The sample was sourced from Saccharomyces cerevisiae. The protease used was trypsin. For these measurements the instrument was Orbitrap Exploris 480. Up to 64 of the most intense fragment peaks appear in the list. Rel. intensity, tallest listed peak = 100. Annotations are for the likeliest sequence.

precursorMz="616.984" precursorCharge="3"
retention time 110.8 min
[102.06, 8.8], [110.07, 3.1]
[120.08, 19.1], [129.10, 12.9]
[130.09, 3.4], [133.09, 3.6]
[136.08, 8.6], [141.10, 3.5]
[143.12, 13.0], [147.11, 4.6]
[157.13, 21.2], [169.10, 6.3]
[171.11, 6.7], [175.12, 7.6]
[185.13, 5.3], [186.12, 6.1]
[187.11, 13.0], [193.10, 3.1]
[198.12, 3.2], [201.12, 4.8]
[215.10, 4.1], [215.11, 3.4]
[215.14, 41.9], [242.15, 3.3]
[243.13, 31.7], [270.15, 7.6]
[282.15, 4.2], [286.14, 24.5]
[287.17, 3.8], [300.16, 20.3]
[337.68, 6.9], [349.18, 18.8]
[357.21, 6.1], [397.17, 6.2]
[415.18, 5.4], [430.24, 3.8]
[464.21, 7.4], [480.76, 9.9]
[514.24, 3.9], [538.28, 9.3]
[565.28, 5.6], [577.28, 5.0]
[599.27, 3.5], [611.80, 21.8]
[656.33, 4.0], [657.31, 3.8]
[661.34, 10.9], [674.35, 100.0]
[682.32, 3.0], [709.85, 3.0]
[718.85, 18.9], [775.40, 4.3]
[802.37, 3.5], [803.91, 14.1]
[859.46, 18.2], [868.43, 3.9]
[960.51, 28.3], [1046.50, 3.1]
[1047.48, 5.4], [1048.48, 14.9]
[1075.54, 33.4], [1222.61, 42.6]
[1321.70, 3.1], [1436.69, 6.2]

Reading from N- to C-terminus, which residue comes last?
The residue is arginine (R).

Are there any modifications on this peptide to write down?
Yes, it bears carbamidomethylation on K10.

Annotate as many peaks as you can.
175.12 y1, 349.18 y3, 464.21 y4, 674.35 y6, 337.68 y6++, 859.46 y7, 430.24 y7++, 960.51 y8, 480.76 y8++, 1075.54 y9, 538.28 y9++, 1222.61 y10, 611.80 y10++, 661.34 y11++, 1436.69 y12, 718.85 y12++, 775.40 y13++, 803.91 y14++, 868.43 y15++, 243.13 b2, 300.16 b3, 709.85 y12-H2O++, 282.15 b3-H2O, 215.14 a2, 143.12 internal GI-CO, 171.11 internal GI, 187.11 internal DV-CO, 215.10 internal DV, 286.14 internal GID, 287.17 internal TK(cam), 415.18 internal EGID, 102.06 E immonium, 120.08 F immonium

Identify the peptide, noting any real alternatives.
LEGIDVFDTK(cam)PLDSSR
Confidence in the match: fairly high
Close rivals: none found

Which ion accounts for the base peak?
The annotation at m/z 674.35 is y6, which stands for the last 6 residues (PLDSSR), charge 1+.

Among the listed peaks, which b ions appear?
b2 and b3.